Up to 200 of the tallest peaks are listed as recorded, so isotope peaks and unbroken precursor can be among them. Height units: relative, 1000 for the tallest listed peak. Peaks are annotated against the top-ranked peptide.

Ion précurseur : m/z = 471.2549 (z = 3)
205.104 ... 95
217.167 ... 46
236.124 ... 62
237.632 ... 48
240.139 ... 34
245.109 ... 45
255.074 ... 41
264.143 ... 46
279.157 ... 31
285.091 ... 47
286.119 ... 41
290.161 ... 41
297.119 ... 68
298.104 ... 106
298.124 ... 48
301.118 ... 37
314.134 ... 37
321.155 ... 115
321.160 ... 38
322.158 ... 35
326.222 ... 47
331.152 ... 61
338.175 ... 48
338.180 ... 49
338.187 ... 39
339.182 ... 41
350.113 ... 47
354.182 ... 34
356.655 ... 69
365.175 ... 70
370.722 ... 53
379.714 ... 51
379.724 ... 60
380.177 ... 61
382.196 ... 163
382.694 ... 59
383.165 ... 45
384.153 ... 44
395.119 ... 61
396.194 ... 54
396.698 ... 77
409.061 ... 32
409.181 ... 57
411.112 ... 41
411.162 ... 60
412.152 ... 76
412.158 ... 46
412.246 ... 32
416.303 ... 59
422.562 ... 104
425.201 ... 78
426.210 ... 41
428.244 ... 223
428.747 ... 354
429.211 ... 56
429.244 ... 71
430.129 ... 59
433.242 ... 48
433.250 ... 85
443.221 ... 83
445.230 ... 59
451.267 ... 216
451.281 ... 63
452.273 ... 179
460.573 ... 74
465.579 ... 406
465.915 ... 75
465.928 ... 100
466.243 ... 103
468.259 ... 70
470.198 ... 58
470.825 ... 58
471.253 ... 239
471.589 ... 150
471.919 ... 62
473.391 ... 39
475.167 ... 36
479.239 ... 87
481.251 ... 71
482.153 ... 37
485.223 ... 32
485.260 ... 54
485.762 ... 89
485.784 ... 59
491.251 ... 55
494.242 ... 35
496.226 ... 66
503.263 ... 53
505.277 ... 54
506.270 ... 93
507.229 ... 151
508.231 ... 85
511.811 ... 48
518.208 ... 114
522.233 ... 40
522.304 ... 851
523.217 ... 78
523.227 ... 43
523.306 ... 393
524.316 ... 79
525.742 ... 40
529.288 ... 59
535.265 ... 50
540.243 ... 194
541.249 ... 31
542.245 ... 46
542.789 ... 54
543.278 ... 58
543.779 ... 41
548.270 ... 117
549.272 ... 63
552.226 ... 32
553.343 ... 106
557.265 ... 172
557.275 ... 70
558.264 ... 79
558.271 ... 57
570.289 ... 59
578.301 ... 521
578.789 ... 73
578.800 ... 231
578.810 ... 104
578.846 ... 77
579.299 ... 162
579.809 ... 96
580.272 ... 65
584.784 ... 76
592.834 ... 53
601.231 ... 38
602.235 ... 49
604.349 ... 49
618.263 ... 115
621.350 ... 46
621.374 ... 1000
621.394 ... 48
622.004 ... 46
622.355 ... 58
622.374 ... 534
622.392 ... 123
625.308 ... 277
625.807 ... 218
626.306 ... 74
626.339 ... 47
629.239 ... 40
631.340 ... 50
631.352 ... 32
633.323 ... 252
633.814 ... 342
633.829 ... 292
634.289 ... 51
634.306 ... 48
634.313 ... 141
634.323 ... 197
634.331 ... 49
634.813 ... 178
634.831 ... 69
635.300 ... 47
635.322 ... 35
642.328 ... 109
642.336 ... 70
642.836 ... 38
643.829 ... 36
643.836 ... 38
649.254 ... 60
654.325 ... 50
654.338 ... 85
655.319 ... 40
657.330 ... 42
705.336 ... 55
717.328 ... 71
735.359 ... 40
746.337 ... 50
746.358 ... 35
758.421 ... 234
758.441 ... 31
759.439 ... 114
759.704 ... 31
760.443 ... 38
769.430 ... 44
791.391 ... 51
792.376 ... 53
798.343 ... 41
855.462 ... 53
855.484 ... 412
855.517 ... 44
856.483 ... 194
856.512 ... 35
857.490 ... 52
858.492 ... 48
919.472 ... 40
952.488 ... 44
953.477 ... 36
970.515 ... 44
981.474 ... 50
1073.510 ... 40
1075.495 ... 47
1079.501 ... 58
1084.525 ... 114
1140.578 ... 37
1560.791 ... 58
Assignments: 338.180 (y2); 451.267 (y3); 522.304 (y4); 621.374 (y5); 758.421 (y6); 379.724 (y6++); 855.484 (y7); 428.244 (y7++); 485.260 (y8++); 542.789 (y9++); 578.301 (y10++); 642.328 (y11++); 443.221 (b4); 557.265 (b5); 654.325 (b6); 791.391 (b7); 396.194 (b7++); 481.251 (b9++); 321.155 (y2-NH3); 505.277 (y4-NH3); 604.349 (y5-NH3); 952.488 (y8-NH3); 633.323 (y11-H2O++); 633.814 (y11-NH3++); 240.139 (b2-NH3); 540.243 (b5-NH3); 465.579 (precursor-NH3+++); 471.253 (precursor+++); 322.158 (y2-NH3 isotope); 465.915 (precursor-NH3+++ isotope); 471.589 (precursor+++ isotope); 471.919 (precursor+++ 2nd isotope); 523.306 (y4 isotope); 541.249 (b5-NH3 isotope); 558.264 (b5 isotope); 558.271 (b5 isotope); 578.800 (y10++ isotope); 579.299 (y10++ 2nd isotope); 633.829 (y11-H2O++ isotope); 856.483 (y7 isotope); 857.490 (y7 2nd isotope); 858.492 (y7 3rd isotope)
Candidates, best first:
  KQADNPHVALYR (prob. 99%)
Modifications: none; Theoretical neutral mass: 1410.7368 Da; Precursor mass error: +4.3 ppm; Share of listed intensity explained: 42%; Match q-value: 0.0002; Taxon: Mus musculus; Precursor neutral mass: 1410.743 Da; Order taken from the database: Y11-R12

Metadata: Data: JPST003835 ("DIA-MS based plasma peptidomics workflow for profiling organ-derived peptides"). Taxonomy: Mus musculus. Experimental condition: material: liver; extract: endogenous peptide extract. Peptides analyzed as is, no protease digest. Recorded on timsTOF HT.